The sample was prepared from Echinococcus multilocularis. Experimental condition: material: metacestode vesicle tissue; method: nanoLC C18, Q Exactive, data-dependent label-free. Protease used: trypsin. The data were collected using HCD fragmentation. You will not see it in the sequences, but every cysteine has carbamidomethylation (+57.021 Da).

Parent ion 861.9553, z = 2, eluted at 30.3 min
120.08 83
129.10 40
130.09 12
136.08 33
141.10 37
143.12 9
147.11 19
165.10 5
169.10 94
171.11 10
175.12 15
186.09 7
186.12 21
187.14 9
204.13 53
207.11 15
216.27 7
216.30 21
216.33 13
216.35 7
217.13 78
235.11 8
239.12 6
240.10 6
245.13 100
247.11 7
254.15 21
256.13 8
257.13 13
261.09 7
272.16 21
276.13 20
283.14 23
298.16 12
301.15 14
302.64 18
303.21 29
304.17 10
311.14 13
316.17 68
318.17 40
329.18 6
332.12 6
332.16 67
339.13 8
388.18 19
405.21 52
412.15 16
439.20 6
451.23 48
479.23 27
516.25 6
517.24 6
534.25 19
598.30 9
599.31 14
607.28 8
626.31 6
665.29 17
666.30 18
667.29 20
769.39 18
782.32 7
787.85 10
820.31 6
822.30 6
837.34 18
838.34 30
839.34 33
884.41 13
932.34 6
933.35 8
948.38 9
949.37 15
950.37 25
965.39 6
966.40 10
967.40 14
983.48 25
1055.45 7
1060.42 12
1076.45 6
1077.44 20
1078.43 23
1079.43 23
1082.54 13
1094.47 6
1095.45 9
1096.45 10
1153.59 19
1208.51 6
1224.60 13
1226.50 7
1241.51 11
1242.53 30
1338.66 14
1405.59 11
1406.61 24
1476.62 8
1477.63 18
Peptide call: GITINAAVVDYSTDKR (confidence 90%)
PTMs: none | Theoretical neutral mass: 1721.8948 Da | Mass error: +0.7 ppm | Intensity explained: 12% | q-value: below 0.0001 | Source protein: Elongation factor Tu (EmuJ_000102600, A0A087VY79) | Protein positions: 98-113 | Protein's organism: Echinococcus multilocularis | Neutral mass: 1721.896 Da | Order taken from the database: G1-I2, N5-A6, Y11-D14
Assigned peaks:
m/z 175.12: y1
m/z 303.21: y2
m/z 769.39: y6
m/z 884.41: y7
m/z 983.48: y8
m/z 1082.54: y9
m/z 1153.59: y10
m/z 1338.66: y12
m/z 171.11: b2
m/z 272.16: b3
m/z 254.15: b3-H2O
m/z 143.12: a2
m/z 136.08: immonium Y